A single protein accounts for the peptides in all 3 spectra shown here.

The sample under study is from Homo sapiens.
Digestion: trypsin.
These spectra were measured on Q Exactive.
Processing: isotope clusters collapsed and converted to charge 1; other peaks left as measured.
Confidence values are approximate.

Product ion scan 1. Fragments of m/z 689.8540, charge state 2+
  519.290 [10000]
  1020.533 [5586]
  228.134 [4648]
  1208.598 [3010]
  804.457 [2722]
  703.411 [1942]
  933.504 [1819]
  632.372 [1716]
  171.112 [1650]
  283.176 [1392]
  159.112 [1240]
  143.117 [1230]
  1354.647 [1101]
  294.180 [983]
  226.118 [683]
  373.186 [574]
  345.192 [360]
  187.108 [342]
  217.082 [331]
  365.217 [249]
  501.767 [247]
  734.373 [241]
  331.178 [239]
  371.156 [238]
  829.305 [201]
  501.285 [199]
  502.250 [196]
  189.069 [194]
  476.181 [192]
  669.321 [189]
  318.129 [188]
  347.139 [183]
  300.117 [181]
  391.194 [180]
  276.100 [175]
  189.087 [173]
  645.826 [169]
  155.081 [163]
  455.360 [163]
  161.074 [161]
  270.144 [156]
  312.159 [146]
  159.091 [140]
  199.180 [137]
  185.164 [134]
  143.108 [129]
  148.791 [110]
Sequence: VAGMSETALPGAFK (prob. 99%)
What each peak is:
  519.290 [10000] (y5+)
  1020.533 [5586] (y10+)
  228.134 [4648] (b3+)
  1208.598 [3010] (y12+)
  804.457 [2722] (y8+)
  703.411 [1942] (y7+)
  933.504 [1819] (y9+)
  632.372 [1716] (y6+)
  171.112 [1650] (b2+)
  283.176 [1392] (none)
  159.112 [1240] (none)
  143.117 [1230] (a2+)
  1354.647 [1101] (none)
  294.180 [983] (y2+)
  226.118 [683] (int PGA)
  373.186 [574] (int PGAF)
  345.192 [360] (none)
  187.108 [342] (none)
  217.082 [331] (int SE)
  365.217 [249] (y3+)
  501.767 [247] (y10-H2O++)
  734.373 [241] (none)
  331.178 [239] (none)
  371.156 [238] (none)
  829.305 [201] (none)
  501.285 [199] (none)
  502.250 [196] (none)
  189.069 [194] (int GM)
  476.181 [192] (none)
  669.321 [189] (none)
  318.129 [188] (int SET)
  347.139 [183] (int AGMS)
  300.117 [181] (int SET-H2O)
  391.194 [180] (none)
  276.100 [175] (int GMS)
  189.087 [173] (int SE-CO)
  645.826 [169] (none)
  155.081 [163] (int PG)
  455.360 [163] (none)
  161.074 [161] (int GM-CO)
  270.144 [156] (none)
  312.159 [146] (none)
  159.091 [140] (none)
  199.180 [137] (none)
  185.164 [134] (none)
  143.108 [129] (none)
  148.791 [110] (none)

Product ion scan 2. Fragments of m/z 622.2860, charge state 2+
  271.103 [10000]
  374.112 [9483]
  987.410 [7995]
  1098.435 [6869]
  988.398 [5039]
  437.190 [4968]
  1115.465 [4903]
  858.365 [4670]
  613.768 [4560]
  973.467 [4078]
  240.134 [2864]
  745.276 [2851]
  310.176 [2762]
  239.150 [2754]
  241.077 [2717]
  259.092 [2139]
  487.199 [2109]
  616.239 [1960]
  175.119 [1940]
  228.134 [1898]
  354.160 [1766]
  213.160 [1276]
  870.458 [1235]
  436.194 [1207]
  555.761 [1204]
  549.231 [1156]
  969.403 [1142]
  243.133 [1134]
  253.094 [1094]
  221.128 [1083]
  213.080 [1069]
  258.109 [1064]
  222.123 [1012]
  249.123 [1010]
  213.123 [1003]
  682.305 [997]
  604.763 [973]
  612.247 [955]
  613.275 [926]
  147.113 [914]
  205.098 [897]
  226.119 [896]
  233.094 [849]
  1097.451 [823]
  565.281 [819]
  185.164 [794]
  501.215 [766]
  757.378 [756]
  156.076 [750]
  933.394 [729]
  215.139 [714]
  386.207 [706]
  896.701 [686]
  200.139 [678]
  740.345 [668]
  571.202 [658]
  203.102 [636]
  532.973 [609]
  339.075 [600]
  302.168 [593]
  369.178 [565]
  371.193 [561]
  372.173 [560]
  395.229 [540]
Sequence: KQELEEICHD (prob. 99%)
What each peak is:
  271.103 [10000] (y2+)
  374.112 [9483] (y3+)
  987.410 [7995] (y8+)
  1098.435 [6869] (y9-NH3+)
  988.398 [5039] (none)
  437.190 [4968] (none)
  1115.465 [4903] (y9+)
  858.365 [4670] (y7+)
  613.768 [4560] (prec-NH3++)
  973.467 [4078] (b8+)
  240.134 [2864] (b2-NH3+)
  745.276 [2851] (y6+)
  310.176 [2762] (none)
  239.150 [2754] (b2-H2O+)
  241.077 [2717] (int CH)
  259.092 [2139] (int EE)
  487.199 [2109] (y4+)
  616.239 [1960] (y5+)
  175.119 [1940] (none)
  228.134 [1898] (none)
  354.160 [1766] (int ICH)
  213.160 [1276] (none)
  870.458 [1235] (b7+)
  436.194 [1207] (none)
  555.761 [1204] (b9++)
  549.231 [1156] (y9-H2O++)
  969.403 [1142] (y8-H2O+)
  243.133 [1134] (int EL)
  253.094 [1094] (y2-H2O+)
  221.128 [1083] (none)
  213.080 [1069] (int CH-CO)
  258.109 [1064] (int QE)
  222.123 [1012] (none)
  249.123 [1010] (none)
  213.123 [1003] (none)
  682.305 [997] (none)
  604.763 [973] (none)
  612.247 [955] (none)
  613.275 [926] (prec-H2O++)
  147.113 [914] (none)
  205.098 [897] (none)
  226.119 [896] (none)
  233.094 [849] (none)
  1097.451 [823] (y9-H2O+)
  565.281 [819] (none)
  185.164 [794] (none)
  501.215 [766] (int ELEE)
  757.378 [756] (b6+)
  156.076 [750] (none)
  933.394 [729] (none)
  215.139 [714] (int EL-CO)
  386.207 [706] (b3+)
  896.701 [686] (none)
  200.139 [678] (none)
  740.345 [668] (b6-NH3+)
  571.202 [658] (none)
  203.102 [636] (none)
  532.973 [609] (none)
  339.075 [600] (none)
  302.168 [593] (none)
  369.178 [565] (b3-NH3+)
  371.193 [561] (int QEL)
  372.173 [560] (int ELE)
  395.229 [540] (none)

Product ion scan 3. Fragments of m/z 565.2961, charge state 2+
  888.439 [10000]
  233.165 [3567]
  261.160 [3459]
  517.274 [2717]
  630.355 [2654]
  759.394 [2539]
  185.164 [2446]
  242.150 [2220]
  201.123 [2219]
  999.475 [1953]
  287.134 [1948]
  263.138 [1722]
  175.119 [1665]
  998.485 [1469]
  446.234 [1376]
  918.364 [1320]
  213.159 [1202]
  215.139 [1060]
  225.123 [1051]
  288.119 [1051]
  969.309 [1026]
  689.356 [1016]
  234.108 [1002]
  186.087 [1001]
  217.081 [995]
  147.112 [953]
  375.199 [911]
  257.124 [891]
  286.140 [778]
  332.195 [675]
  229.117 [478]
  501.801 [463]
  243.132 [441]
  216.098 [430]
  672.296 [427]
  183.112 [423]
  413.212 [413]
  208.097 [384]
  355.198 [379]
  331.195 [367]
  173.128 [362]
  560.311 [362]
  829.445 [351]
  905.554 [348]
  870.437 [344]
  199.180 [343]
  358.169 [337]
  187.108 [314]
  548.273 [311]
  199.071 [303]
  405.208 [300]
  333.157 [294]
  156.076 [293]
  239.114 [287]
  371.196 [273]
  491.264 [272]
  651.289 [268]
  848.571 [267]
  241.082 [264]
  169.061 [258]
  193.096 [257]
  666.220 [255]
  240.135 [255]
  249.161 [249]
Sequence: LQEELAAAER (prob. 99%)
What each peak is:
  888.439 [10000] (y8+)
  233.165 [3567] (none)
  261.160 [3459] (none)
  517.274 [2717] (y5+)
  630.355 [2654] (y6+)
  759.394 [2539] (y7+)
  185.164 [2446] (none)
  242.150 [2220] (b2+)
  201.123 [2219] (none)
  999.475 [1953] (y9-NH3+)
  287.134 [1948] (y2-NH3+)
  263.138 [1722] (none)
  175.119 [1665] (y1+)
  998.485 [1469] (y9-H2O+)
  446.234 [1376] (y4+)
  918.364 [1320] (none)
  213.159 [1202] (none)
  215.139 [1060] (int EL-CO)
  225.123 [1051] (b2-NH3+)
  288.119 [1051] (none)
  969.309 [1026] (none)
  689.356 [1016] (none)
  234.108 [1002] (none)
  186.087 [1001] (none)
  217.081 [995] (none)
  147.112 [953] (none)
  375.199 [911] (y3+)
  257.124 [891] (none)
  286.140 [778] (none)
  332.195 [675] (none)
  229.117 [478] (none)
  501.801 [463] (none)
  243.132 [441] (int EL)
  216.098 [430] (none)
  672.296 [427] (none)
  183.112 [423] (none)
  413.212 [413] (none)
  208.097 [384] (none)
  355.198 [379] (none)
  331.195 [367] (none)
  173.128 [362] (none)
  560.311 [362] (none)
  829.445 [351] (none)
  905.554 [348] (none)
  870.437 [344] (y8-H2O+)
  199.180 [343] (none)
  358.169 [337] (y3-NH3+)
  187.108 [314] (none)
  548.273 [311] (none)
  199.071 [303] (none)
  405.208 [300] (none)
  333.157 [294] (none)
  156.076 [293] (none)
  239.114 [287] (none)
  371.196 [273] (b3+)
  491.264 [272] (none)
  651.289 [268] (none)
  848.571 [267] (none)
  241.082 [264] (none)
  169.061 [258] (none)
  193.096 [257] (none)
  666.220 [255] (none)
  240.135 [255] (none)
  249.161 [249] (none)

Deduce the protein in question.
Myosin-9 (MYH9, P35579).